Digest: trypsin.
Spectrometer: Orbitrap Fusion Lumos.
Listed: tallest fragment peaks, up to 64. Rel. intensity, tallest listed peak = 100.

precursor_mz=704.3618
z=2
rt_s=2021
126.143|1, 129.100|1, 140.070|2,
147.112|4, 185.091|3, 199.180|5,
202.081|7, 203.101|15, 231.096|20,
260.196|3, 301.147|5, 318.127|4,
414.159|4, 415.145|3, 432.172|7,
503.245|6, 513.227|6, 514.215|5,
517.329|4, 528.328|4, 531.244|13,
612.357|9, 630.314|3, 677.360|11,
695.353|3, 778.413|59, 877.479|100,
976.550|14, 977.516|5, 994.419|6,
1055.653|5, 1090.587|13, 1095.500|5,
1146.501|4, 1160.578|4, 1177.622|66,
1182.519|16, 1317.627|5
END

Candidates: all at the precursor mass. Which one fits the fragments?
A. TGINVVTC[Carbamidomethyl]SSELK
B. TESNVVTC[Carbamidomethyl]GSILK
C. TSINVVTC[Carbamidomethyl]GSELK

Option B: TESNVVTC[Carbamidomethyl]GSILK. Ion types: b and y; matched: 2 for A, 14 for B and 2 for C.

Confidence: 0.99
Identified fragments: 877.479 y(8), 1177.622 y(11), 778.413 y(7), 231.096 b(2), 203.101 a(2), 976.550 y(9), 531.244 b(5), 1090.587 y(10), 677.360 y(6), 432.172 b(4), 202.081 internal SN, 513.227 b(5)-H2O, 503.245 a(5), 514.215 b(5)-NH3, 301.147 internal SNV, 517.329 y(5), 414.159 b(4)-H2O, 147.112 y(1), 1160.578 y(11)-NH3, 318.127 b(3), 695.353 parent-H2O^2+, 630.314 b(6), 260.196 y(2), 415.145 b(4)-NH3